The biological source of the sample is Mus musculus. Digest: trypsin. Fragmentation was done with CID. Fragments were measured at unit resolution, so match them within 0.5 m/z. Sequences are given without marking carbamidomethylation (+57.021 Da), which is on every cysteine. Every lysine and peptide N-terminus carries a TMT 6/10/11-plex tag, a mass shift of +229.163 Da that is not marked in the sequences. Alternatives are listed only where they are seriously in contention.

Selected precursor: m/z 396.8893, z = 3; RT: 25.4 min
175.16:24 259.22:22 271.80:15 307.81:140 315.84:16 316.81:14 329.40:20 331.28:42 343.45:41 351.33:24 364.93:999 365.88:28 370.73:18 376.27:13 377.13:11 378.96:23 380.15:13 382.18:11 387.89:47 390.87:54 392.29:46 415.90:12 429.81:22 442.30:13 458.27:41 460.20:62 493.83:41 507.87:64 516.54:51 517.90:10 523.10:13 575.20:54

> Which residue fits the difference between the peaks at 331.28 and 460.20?
Subtraction gives 128.92, which matches the residue mass of glutamate (E) (129.04).

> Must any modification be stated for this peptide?
No modification to report.

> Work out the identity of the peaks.
175.16 -> y1 | 307.81 -> b3²⁺ | 331.28 -> y3 | 364.93 -> b4²⁺ | 429.81 -> b5²⁺ | 458.27 -> b6²⁺ | 460.20 -> y4 | 507.87 -> b7²⁺ | 575.20 -> y5

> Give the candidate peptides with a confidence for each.
RLDDEGVR (high)

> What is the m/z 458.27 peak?
m/z: 458.27 | Ion: b6²⁺ | Description: the first 6 residues (RLDDEG), charge 2+

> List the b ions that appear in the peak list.
b3, b4, b5, b6 and b7.

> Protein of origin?
UPF3 regulator of nonsense transcripts homolog B (yeast) (Upf3b, Q3ULL6), residues 323 to 330.